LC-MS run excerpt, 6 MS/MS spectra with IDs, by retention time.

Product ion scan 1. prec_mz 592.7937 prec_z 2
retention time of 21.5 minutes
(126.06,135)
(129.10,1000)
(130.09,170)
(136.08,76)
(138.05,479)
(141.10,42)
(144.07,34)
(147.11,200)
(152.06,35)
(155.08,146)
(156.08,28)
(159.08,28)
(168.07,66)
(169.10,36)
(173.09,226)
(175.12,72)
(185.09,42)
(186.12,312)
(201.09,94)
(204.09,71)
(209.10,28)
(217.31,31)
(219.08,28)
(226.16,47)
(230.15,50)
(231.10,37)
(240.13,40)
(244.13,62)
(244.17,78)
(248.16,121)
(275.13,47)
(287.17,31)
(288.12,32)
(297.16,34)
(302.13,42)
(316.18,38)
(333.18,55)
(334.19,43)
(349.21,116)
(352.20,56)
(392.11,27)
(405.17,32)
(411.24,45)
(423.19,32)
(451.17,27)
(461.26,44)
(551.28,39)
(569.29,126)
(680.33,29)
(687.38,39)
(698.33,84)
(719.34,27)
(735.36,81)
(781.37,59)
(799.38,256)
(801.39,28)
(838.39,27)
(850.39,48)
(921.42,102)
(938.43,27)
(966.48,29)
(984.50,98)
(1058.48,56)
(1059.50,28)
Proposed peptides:
#1 AEGKTEGYTTK (confidence 99%)
Calculated mass: 1183.5721 Da; Precursor mass error: +0.6 ppm; Explained intensity: 51%; Backbone bonds with an ion: 7 of 10; Termini: one end was not made by the enzyme
Fragment assignments: y1 = 147.11, y2 = 248.16, y3 = 349.21, y5 = 569.29, y6 = 698.33, y7 = 799.38, y9 = 984.50, b2 = 201.09, b5^2 = 244.13, y1-H2O = 129.10, y1-NH3 = 130.09, y2-H2O = 230.15, y5-H2O = 551.28, y6-H2O = 680.33, y7-H2O = 781.37, y9-H2O = 966.48, a2 = 173.09, int GKT = 287.17, int GYTT = 423.19, Y immonium = 136.08

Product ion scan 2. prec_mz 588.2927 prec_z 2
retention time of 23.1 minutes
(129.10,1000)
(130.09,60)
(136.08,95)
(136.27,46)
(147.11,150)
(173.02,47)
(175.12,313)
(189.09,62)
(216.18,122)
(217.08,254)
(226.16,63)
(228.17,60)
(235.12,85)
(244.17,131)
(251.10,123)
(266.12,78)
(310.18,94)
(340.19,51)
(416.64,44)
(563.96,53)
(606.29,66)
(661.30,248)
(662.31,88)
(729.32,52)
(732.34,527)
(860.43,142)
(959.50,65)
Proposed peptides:
#1 TDVKAGHYER (confidence 99%)
Calculated mass: 1174.5731 Da; Precursor mass error: -1.9 ppm; Explained intensity: 45%; Backbone bonds with an ion: 5 of 9; Termini: one end was not made by the enzyme
Fragment assignments: y1 = 175.12, y5 = 661.30, y6 = 732.34, y7 = 860.43, y8 = 959.50, b2 = 217.08, a2 = 189.09, int VK = 228.17, int AGH = 266.12, Y immonium = 136.08

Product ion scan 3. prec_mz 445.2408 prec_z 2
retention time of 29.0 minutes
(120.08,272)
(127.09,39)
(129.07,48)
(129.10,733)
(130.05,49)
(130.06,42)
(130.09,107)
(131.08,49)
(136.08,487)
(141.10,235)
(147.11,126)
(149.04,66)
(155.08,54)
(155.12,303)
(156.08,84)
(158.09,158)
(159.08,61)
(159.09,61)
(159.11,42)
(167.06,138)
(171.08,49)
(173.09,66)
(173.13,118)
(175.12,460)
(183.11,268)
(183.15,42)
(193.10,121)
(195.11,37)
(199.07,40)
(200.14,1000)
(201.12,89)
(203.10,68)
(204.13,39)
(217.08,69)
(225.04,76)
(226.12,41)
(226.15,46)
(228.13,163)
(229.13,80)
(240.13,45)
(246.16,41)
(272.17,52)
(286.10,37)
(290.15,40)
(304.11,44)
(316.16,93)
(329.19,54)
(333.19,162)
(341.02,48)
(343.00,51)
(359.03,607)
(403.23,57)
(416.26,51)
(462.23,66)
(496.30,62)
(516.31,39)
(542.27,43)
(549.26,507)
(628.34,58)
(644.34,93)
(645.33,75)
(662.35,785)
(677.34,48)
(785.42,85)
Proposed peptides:
#1 NIISESAR (confidence 99%)
Calculated mass: 888.4665 Da; Precursor mass error: +0.6 ppm; Explained intensity: 39%; Backbone bonds with an ion: 6 of 7; Termini: one end was not made by the enzyme
Fragment assignments: y1 = 175.12, y2 = 246.16, y3 = 333.19, y4 = 462.23, y5 = 549.26, y6 = 662.35, b2 = 228.13, y1-NH3 = 158.09, y2-NH3 = 229.13, y3-NH3 = 316.16, a2 = 200.14, int SES-H2O = 286.10, int SES = 304.11

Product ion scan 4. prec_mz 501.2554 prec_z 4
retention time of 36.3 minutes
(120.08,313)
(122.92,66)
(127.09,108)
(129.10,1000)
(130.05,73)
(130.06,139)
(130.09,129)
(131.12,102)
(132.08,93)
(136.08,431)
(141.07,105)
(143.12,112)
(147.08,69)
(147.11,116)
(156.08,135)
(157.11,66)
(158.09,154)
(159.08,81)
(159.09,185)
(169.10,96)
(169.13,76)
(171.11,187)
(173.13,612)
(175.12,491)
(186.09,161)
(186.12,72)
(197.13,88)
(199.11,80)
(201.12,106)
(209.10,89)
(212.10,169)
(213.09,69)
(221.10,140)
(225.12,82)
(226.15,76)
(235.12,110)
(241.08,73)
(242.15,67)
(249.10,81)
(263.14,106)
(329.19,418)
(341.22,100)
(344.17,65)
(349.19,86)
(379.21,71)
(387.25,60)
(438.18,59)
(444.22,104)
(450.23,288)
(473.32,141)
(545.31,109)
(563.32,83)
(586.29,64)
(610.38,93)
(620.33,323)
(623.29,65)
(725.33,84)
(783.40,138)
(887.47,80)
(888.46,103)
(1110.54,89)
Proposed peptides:
#1 IGGAQEHAKPTEYGLTSSR (confidence 90%)
Calculated mass: 2000.9916 Da; Precursor mass error: +0.5 ppm; Explained intensity: 30%; Backbone bonds with an ion: 8 of 18
Fragment assignments: y1 = 175.12, y3 = 349.19, y4 = 450.23, y5 = 563.32, y6 = 620.33, y7 = 783.40, y10 = 1110.54, b2 = 171.11, y1-H2O = 157.11, y1-NH3 = 158.09, y5-H2O = 545.31, a2 = 143.12, int GGA = 186.09, Y immonium = 136.08

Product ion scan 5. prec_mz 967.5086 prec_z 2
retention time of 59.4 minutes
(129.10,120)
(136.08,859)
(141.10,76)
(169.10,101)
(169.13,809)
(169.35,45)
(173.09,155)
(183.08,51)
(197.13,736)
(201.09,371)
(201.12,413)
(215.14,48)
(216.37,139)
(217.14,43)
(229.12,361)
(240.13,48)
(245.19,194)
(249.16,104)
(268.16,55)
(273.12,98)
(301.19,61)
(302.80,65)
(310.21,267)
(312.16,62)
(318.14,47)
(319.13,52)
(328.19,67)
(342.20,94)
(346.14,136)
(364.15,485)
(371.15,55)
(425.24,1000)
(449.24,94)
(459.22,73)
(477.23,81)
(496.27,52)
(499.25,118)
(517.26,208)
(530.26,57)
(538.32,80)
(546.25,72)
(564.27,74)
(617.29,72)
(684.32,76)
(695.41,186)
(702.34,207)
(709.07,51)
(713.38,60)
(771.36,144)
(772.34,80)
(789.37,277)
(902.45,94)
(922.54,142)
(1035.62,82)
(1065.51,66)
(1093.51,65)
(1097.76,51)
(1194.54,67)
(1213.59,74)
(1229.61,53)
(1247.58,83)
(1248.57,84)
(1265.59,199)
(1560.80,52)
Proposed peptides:
#1 EAYLSGQKTDTAPVIDLL (confidence 90%)
Calculated mass: 1933.0044 Da; Precursor mass error: -0.9 ppm; Explained intensity: 46%; Backbone bonds with an ion: 8 of 17; Termini: one end was not made by the enzyme
Fragment assignments: y2 = 245.19, b2 = 201.09, b3 = 364.15, b4 = 477.23, b5 = 564.27, b10 = 1093.51, b11 = 1194.54, b12 = 1265.59, y3-H2O = 342.20, b2-H2O = 183.08, b3-H2O = 346.14, b4-H2O = 459.22, b5-H2O = 546.25, b12-H2O = 1247.58, b12-NH3 = 1248.57, a2 = 173.09, a4 = 449.24, int APV = 268.16, int SGQ = 273.12, int PVI = 310.21, int VID = 328.19, int PVID = 425.24, int PVIDL = 538.32, Y immonium = 136.08

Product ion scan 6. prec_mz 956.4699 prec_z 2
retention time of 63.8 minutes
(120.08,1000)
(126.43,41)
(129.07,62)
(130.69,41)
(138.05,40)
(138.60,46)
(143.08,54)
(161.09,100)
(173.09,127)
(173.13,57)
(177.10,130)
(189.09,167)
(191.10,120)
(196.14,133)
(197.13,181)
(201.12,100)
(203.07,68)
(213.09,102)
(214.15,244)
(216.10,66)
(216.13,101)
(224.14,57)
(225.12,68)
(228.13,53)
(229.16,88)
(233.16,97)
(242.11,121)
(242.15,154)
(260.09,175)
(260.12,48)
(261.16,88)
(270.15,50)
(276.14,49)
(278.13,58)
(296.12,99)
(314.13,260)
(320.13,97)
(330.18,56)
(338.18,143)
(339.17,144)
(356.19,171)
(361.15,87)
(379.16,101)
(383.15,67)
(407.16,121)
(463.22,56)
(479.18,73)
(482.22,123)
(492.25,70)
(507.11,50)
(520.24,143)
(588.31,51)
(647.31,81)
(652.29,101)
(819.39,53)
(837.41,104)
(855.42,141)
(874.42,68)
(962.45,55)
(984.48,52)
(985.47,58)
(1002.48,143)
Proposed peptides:
#1 QINPDTSVFLSDGFLSTA (confidence 90%)
Calculated mass: 1910.9262 Da; Precursor mass error: -0.5 ppm; Explained intensity: 68%; Backbone bonds with an ion: 6 of 17; Termini: one end was not made by the enzyme
Fragment assignments: y2 = 191.10, y3 = 278.13, b2 = 242.15, b3 = 356.19, b8 = 855.42, b9 = 1002.48, y2-H2O = 173.09, y3-H2O = 260.12, b2-H2O = 224.14, b2-NH3 = 225.12, b3-H2O = 338.18, b3-NH3 = 339.17, b6-NH3 = 652.29, b8-H2O = 837.41, b9-H2O = 984.48, b9-NH3 = 985.47, a2 = 214.15, int TS-CO = 161.09, int LS-CO = 173.13, int TS = 189.09, int LS = 201.12, int SD = 203.07, int PD = 213.09, int IN = 228.13, int FL-CO = 233.16, int SDG = 260.09, int FL = 261.16, int PDT-H2O = 296.12, int PDT = 314.13, int DGF = 320.13, int SDGF = 407.16, int FLSD = 463.22, int PDTSVF = 647.31, F immonium = 120.08

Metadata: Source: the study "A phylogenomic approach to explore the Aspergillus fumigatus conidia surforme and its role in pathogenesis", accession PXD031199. Recorded for this sample: material: conidial surface peptides (trypsin shaving); medium: potato dextrose agar. The digestion used trypsin. Spectra were acquired on Q Exactive HF.